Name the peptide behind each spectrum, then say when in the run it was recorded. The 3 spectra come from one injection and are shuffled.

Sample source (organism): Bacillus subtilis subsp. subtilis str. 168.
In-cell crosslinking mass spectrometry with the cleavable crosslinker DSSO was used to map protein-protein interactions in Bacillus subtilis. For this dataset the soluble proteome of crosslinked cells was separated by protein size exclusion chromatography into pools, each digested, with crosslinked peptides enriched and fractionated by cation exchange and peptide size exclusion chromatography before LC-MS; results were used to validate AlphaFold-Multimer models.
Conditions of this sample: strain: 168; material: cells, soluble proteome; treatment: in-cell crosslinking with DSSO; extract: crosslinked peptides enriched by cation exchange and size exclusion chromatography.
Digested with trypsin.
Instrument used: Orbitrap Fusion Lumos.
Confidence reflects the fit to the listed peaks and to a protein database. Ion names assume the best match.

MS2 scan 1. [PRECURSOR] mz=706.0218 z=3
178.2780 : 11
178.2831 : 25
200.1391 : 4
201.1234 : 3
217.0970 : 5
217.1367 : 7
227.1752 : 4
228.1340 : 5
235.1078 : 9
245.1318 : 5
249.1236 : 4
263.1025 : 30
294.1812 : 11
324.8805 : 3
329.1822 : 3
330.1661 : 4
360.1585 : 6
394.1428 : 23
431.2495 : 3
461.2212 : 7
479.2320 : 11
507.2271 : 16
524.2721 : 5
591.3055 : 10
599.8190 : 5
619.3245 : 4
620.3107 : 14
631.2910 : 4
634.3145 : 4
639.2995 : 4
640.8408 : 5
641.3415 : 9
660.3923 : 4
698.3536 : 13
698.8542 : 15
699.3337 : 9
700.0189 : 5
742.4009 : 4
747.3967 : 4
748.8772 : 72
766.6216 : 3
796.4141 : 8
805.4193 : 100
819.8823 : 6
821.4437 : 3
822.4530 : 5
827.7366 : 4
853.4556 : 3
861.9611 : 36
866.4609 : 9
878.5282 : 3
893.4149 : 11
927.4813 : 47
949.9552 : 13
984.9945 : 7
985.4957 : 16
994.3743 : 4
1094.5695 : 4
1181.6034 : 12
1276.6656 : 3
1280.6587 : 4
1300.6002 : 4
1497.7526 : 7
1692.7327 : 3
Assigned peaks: internal ML-28 = 217.1367 | internal LL = 227.1752 | a2 = 235.1078 | internal ML = 245.1318 | b2 = 263.1025 | y2 = 294.1812 | internal LTD = 330.1661 | internal DML = 360.1585 | b3 = 394.1428 | a4 = 479.2320 | b4 = 507.2271 | y4 = 524.2721 | y10(2+) = 591.3055 | b5 = 620.3107 | y5 = 639.2995 | y11(2+) = 640.8408 | y12(2+) = 698.3536 | y12(2+) 13C = 698.8542 | prec-18(3+) = 700.0189 | y13(2+) = 748.8772 | y14-18(2+) = 796.4141 | y14(2+) = 805.4193 | y15-17(2+) = 853.4556 | y15(2+) = 861.9611 | y7 = 866.4609 | y16(2+) = 927.4813 | y17(2+) = 984.9945 | y17(2+) 13C = 985.4957 | y9 = 1094.5695 | y10 = 1181.6034
Match: FDMLLTDVSDIVKDTEFK
Match probability: 99%
Recorded at 90.5 min

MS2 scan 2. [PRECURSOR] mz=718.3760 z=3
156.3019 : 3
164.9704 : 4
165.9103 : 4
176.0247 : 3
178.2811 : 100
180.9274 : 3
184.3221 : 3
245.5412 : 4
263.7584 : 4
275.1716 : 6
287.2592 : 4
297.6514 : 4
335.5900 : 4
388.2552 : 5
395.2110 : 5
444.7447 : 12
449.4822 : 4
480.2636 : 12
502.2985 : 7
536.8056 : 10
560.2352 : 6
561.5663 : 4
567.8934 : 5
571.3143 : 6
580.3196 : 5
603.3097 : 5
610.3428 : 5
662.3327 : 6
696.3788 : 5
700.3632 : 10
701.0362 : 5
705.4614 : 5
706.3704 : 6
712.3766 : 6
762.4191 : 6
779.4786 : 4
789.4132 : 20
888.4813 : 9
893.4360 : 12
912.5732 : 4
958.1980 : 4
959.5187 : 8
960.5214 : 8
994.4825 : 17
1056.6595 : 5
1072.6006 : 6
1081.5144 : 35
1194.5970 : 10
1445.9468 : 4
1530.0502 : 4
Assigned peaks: y2 = 275.1716 | y3 = 388.2552 | y4 = 502.2985 | b5-17 = 560.2352 | prec-18(3+) = 712.3766 | b7 = 789.4132 | b8 = 888.4813 | y7 = 893.4360 | b9 = 959.5187 | b9 13C = 960.5214 | y8 = 994.4825 | b10 = 1072.6006 | y9 = 1081.5144 | y10 = 1194.5970
Match: QLGDYLVVAISTDEFNLQK
Match probability: 99%
Recorded at 91.3 min

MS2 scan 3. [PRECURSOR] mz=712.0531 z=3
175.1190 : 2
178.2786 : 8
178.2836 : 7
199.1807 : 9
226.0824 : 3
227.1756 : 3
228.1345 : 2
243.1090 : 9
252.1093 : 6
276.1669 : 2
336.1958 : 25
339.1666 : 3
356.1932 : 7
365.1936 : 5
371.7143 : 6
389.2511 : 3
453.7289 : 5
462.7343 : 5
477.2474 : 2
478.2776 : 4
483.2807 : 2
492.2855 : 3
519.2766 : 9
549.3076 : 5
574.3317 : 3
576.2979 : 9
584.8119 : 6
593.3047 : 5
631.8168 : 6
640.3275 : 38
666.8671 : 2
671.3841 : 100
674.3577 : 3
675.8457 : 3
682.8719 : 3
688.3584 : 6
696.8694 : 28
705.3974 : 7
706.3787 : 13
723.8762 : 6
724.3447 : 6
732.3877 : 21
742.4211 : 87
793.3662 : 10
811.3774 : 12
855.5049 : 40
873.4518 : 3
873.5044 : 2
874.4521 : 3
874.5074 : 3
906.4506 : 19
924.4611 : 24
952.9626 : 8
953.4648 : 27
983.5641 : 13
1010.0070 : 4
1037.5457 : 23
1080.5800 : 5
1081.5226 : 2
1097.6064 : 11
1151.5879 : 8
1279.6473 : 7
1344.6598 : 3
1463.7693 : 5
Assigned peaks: y1 = 175.1190 | internal LL-28 = 199.1807 | internal LL = 227.1756 | internal LN = 228.1345 | internal NQ = 243.1090 | b2 = 252.1093 | y2 = 276.1669 | y6(2+) = 336.1958 | internal LNQ = 356.1932 | b3 = 365.1936 | y7(2+) = 371.7143 | y3 = 389.2511 | b8-18(2+) = 453.7289 | b8(2+) = 462.7343 | b4 = 478.2776 | y9-18(2+) = 483.2807 | y9(2+) = 492.2855 | b9(2+) = 519.2766 | y10(2+) = 549.3076 | y5 = 574.3317 | b10(2+) = 576.2979 | b5 = 593.3047 | b11-17(2+) = 631.8168 | b11(2+) = 640.3275 | y6 = 671.3841 | b12-17(2+) = 688.3584 | b12(2+) = 696.8694 | prec-17(3+) = 706.3787 | b13-17(2+) = 723.8762 | b6 = 724.3447 | b13(2+) = 732.3877 | y7 = 742.4211 | b7-18 = 793.3662 | b7 = 811.3774 | y8 = 855.5049 | b16(2+) = 873.4518 | b8-18 = 906.4506 | b8 = 924.4611 | y9 = 983.5641 | b9 = 1037.5457 | y10-17 = 1080.5800 | y10 = 1097.6064 | b10 = 1151.5879 | b11 = 1279.6473 | b13 = 1463.7693
Match: NHLLDMSLLNQLAPNALTR
Match probability: 98%
Recorded at 79.3 min